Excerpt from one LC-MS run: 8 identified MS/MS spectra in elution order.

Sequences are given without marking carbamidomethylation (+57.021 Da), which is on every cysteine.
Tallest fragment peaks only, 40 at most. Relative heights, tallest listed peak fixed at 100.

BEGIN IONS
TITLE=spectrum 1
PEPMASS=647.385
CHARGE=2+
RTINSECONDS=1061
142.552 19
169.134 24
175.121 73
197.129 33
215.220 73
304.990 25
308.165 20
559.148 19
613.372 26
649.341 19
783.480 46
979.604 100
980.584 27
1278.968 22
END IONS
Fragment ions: {"int(PV-CO)": 169.134, "y1": 175.121, "int(PV)": 197.129, "y6": 613.372, "y8": 783.480, "y10": 979.604}
Assignment: VSQPVAVAAPAKR, 0.90

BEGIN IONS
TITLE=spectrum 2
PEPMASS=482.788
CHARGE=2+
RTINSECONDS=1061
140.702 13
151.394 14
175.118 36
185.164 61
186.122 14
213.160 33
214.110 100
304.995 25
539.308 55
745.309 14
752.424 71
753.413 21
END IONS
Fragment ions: {"y1": 175.118, "a2": 185.164, "b2": 213.160, "y4": 539.308, "y6": 752.424}
Assignment: LVNVHVQR, 0.90

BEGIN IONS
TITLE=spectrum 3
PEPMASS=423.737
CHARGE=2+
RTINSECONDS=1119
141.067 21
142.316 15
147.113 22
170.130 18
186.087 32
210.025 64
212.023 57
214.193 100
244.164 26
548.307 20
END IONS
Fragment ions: {"y1": 147.113, "b2": 186.087, "y6": 548.307}
Assignment: ANLIGSSGK, 0.90

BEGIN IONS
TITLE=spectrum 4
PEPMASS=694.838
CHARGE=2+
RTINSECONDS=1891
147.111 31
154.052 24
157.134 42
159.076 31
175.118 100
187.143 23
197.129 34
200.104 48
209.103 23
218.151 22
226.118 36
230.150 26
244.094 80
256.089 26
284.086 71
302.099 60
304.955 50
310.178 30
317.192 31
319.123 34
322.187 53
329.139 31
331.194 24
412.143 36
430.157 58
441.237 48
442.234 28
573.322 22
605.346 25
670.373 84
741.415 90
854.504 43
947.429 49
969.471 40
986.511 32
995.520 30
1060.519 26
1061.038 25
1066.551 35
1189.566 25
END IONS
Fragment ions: {"y1": 175.118, "b2": 200.104, "y3": 317.192, "b3": 329.139, "b4": 442.234, "y9": 947.429, "y10": 1060.519, "y11": 1189.566}
Assignment: AQELGTLDEDAAR, 0.90

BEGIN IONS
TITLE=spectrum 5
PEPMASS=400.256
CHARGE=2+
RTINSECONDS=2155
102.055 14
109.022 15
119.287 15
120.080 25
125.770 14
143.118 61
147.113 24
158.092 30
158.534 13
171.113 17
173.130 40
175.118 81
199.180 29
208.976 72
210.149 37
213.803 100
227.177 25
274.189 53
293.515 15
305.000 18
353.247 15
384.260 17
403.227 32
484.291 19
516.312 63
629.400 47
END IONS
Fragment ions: {"imm E": 102.055, "a2": 143.118, "y1-NH3": 158.092, "b2": 171.113, "y1": 175.118, "int(LI-CO)": 199.180, "int(LI)": 227.177, "y2": 274.189, "y3": 403.227, "y4": 516.312, "y5": 629.400}
Assignment: GLIIEVR, 0.99

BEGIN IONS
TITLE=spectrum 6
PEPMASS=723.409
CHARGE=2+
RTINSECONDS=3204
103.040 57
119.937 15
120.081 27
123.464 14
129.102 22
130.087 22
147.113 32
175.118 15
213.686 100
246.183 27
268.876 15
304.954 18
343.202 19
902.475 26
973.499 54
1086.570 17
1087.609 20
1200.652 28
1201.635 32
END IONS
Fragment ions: {"imm F": 120.081, "y1-H2O": 129.102, "y1-NH3": 130.087, "y1": 147.113, "y2": 246.183, "y3-NH3": 343.202, "b8": 902.475, "b9": 973.499, "b11": 1200.652}
Assignment: AFRDEVLAAINVK, 0.90

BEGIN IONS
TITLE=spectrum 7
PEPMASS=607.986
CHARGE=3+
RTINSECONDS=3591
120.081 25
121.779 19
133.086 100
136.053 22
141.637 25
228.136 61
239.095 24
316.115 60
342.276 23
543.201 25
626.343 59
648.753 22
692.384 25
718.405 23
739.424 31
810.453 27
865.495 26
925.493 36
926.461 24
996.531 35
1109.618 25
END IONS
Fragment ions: {"b3": 228.136, "int(DEA)": 316.115, "y6": 626.343, "y7": 739.424, "y9": 925.493, "y10": 996.531, "y11": 1109.618}
Assignment: GGLVDEAALADAITGGHVR, 0.90

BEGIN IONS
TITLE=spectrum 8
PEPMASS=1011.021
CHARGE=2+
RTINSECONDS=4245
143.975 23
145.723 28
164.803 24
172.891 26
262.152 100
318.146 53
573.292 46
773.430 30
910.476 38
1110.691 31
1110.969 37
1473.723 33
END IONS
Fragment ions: {"y2": 262.152, "b3-H2O": 318.146, "y5": 573.292, "y7": 773.430, "y8": 910.476, "y13": 1473.723}
Assignment: FSTVIDSTLFHSLPVDSR, 0.90

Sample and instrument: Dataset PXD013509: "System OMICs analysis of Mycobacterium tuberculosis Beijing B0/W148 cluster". This one is from Mycobacterium tuberculosis. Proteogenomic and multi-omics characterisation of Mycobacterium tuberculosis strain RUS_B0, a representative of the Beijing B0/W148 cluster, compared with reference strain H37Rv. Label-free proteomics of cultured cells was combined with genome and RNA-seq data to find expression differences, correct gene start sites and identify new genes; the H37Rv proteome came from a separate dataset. The sample: material: cells; medium: Middlebrook 7H9 with OADC; extract: whole-cell lysate, in-gel trypsin digest. Digestion enzyme: trypsin. The peptides were measured on Q Exactive.